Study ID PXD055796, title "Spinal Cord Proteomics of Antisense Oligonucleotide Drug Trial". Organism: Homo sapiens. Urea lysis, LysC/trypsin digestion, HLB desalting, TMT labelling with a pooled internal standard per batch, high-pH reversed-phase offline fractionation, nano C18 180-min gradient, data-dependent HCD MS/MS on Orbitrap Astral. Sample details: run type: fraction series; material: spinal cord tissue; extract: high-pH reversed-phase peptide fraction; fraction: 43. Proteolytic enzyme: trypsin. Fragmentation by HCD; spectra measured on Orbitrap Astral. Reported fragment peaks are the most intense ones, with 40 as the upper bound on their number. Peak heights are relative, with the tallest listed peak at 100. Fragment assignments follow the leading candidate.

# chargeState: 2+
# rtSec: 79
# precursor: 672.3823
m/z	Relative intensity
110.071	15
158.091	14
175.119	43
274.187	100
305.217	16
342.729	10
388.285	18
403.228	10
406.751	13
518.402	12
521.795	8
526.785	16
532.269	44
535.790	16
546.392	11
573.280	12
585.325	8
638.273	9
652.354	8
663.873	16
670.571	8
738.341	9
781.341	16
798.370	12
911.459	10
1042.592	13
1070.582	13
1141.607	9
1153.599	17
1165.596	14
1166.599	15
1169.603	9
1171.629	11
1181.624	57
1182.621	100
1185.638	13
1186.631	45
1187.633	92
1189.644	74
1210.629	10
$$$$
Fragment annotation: 175.119: y1; 274.187: y2; 403.228: y3; 532.269: y4; 798.370: y6; 911.459: y7; 546.392: b2; 406.751: b4^2+; 1070.582: b6; 535.790: b6^2+; 585.325: b7^2+; 158.091: y1-17; 781.341: y6-17; 526.785: b6-18^2+; 518.402: a2; 663.873: precursor-17^2+; 110.071: Imm-H; 305.217: intact tag
Proposed peptide: (+304.21)-KIHEEEVR (prob. 0.80)
Neutral mass: 1342.750 Da